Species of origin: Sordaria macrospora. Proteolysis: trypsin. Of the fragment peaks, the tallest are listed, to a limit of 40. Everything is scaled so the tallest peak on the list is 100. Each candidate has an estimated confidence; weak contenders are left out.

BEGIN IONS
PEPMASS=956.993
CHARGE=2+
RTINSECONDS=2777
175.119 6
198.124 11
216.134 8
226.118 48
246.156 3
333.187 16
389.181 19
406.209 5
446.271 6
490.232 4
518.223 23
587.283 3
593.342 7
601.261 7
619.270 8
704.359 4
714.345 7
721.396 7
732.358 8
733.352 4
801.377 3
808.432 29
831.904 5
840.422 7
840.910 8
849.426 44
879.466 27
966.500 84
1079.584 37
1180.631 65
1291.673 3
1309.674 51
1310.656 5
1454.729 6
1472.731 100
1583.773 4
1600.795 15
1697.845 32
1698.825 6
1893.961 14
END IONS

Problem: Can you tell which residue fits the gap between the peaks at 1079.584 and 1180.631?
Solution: The gap comes to 101.047. The residue that fits is threonine (T), residue mass 101.048.

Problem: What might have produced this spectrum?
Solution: SKPQYETLSASQFISAR (near certain)

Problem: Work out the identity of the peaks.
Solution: 1472.731 y13+, 966.500 y9+, 1180.631 y11+, 1309.674 y12+, 226.118 internal PQ, 849.426 y15++, 1079.584 y10+, 1697.845 y15+, 808.432 y7+, 879.466 y8+, 518.223 internal PQYE, 389.181 internal PQY, 333.187 y3+, 1600.795 y14+, 198.124 b2-H2O+, 216.134 b2+, 732.358 internal PQYETL, 619.270 internal PQYET, 840.910 y15-NH3++, 721.396 y6+, 840.422 y15-H2O++, 593.342 y5+, 1454.729 y13-H2O+, 175.119 y1+, 446.271 y4+, 733.352 b6+, 1583.773 y14-NH3+, 1291.673 y12-H2O+, 587.283 b5-NH3+, 246.156 y2+